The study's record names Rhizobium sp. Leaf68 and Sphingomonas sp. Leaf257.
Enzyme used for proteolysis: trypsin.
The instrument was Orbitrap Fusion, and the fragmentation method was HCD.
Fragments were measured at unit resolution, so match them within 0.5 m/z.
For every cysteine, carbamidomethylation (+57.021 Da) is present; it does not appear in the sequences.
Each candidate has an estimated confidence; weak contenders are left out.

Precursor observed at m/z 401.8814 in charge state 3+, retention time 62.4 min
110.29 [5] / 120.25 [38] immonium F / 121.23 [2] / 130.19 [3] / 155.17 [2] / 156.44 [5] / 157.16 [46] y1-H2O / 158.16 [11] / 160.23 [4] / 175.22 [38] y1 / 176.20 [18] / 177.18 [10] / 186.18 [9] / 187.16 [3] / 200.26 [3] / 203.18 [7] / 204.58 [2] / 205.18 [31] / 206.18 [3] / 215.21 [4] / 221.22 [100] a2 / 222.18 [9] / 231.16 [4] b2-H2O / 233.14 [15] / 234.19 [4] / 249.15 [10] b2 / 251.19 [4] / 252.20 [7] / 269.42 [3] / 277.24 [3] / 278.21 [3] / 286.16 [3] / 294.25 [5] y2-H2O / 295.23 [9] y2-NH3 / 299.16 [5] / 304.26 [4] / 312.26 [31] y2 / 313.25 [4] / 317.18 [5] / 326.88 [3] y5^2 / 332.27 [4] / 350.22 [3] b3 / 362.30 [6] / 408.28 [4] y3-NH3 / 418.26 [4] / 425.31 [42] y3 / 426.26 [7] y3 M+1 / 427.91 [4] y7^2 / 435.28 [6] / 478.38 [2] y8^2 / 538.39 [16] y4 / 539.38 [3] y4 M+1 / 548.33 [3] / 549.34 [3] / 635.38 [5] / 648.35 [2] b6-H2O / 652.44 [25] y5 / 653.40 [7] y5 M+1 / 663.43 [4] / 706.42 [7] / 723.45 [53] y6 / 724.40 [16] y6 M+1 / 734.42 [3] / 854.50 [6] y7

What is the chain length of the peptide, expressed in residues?
Length: 10 residues.

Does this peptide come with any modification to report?
No modifications to list.

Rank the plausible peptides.
  TFTMANIIHR	high, 99%

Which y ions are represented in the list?
y1, y2, y3, y4, y5, y6, y7 and y8.

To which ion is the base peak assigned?
For m/z 221.22, the assignment is a2: the first 2 residues (TF), charge 1+, minus CO.